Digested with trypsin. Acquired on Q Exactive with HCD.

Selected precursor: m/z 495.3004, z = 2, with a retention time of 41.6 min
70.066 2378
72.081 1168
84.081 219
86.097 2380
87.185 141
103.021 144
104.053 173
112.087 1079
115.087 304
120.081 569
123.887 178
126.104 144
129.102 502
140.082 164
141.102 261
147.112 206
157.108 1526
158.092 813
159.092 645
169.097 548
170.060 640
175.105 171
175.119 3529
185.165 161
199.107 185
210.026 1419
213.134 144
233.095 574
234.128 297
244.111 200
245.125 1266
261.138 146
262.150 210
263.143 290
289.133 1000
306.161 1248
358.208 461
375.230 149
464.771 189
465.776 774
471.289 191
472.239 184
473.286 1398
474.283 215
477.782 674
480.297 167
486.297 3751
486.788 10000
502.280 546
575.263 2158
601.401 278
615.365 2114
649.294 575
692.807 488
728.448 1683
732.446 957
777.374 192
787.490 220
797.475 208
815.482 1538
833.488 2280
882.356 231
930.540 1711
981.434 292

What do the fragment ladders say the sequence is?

The precursor sits at m/z 495.3004 with charge 2+, so the neutral mass is 988.586 Da.

y series, reading in from the C-terminus, initial value water plus a proton (19.018):
y1 175.119: +156.101 = R
y2 262.150: +87.031 = S
y3 375.230: +113.080 = L/I
y5 601.401: +226.171 = a gap consistent with L/I + L/I
y6 732.446: +131.045 = M
y7 833.488: +101.042 = T
End of the y ladder to MH+: 156.11 = R

b ions: N-terminus first, starting mass one proton (1.007):
b? 502.280: +501.273 = unidentified residues
b? 615.365: +113.085 = L/I
b? 728.448: +113.083 = L/I
b? 815.482: +87.034 = S
What is left from the last b ion to MH+ less water: 156.10 = R

Joining the ladders at b 502.280 and y 601.401: 113.08 = L/I

Assigned peptide RTMLLLSR, theoretical mass 988.585 Da. The steps do not tell L from I, so the letters chosen there are not shown by the ladders.

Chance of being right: 99%
Peak identities: 486.788 -> parent-NH3^2+, 486.297 -> parent-H2O^2+, 175.119 -> y1, 86.097 -> Imm-L/I, 833.488 -> y7, 615.365 -> b5, 728.448 -> b6, 815.482 -> b7, 157.108 -> y1-H2O, 245.125 -> y2-NH3, 112.087 -> Imm-R-NH3, 732.446 -> y6, 158.092 -> y1-NH3, 233.095 -> int(TM), 502.280 -> b4, 358.208 -> y3-NH3, 601.401 -> y5, 787.490 -> a7, 474.283 -> a4, 262.150 -> y2, 797.475 -> b7-H2O, 471.289 -> y4-NH3, 104.053 -> Imm-M, 375.230 -> y3